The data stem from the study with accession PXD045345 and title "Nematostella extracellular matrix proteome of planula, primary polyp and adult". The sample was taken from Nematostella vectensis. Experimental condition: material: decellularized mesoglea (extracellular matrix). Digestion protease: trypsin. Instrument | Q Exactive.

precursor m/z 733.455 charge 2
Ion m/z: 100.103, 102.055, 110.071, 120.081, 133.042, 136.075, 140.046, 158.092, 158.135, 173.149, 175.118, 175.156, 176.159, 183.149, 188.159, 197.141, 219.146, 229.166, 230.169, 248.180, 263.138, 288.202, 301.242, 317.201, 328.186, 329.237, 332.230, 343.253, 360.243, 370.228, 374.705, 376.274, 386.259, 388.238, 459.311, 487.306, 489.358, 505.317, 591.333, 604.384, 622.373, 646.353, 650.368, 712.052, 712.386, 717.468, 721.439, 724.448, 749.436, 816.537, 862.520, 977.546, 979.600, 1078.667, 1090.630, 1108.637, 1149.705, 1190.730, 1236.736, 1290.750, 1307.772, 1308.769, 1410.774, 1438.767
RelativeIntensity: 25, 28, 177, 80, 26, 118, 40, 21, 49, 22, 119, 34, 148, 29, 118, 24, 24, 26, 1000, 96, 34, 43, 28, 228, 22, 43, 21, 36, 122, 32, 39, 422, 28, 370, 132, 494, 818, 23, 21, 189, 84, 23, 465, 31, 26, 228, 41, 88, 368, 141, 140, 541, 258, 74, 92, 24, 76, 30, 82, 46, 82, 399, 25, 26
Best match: [TMT6plex]-SAVYVLDIK[TMT6plex]
Confidence: near certain, 99%
Modifications: a TMT 6/10/11-plex tag on the N-terminus and a TMT 6/10/11-plex tag on K9 | Matched intensity: 75% | Backbone bonds with an ion: 8 of 8 | From protein: MHD domain-containing protein (NEMVEDRAFT_v1g162648, A7RTW3) | Location: 4-12 | Organism: Nematostella vectensis | Peptide ends: one end was not made by the enzyme
Assignments:
m/z 136.075: imm. Y
m/z 230.169: whole tag
m/z 263.138: internal VY
m/z 317.201: b1
m/z 328.186: internal VLD
m/z 360.243: a2
m/z 370.228: b2-H2O
m/z 376.274: y1
m/z 388.238: b2
m/z 459.311: a3
m/z 487.306: b3
m/z 489.358: y2
m/z 604.384: y3
m/z 622.373: a4
m/z 650.368: b4
m/z 717.468: y4
m/z 721.439: a5
m/z 724.448: prec-H2O^2
m/z 749.436: b5
m/z 816.537: y5
m/z 862.520: b6
m/z 977.546: b7
m/z 979.600: y6
m/z 1078.667: y7
m/z 1090.630: b8
m/z 1149.705: y8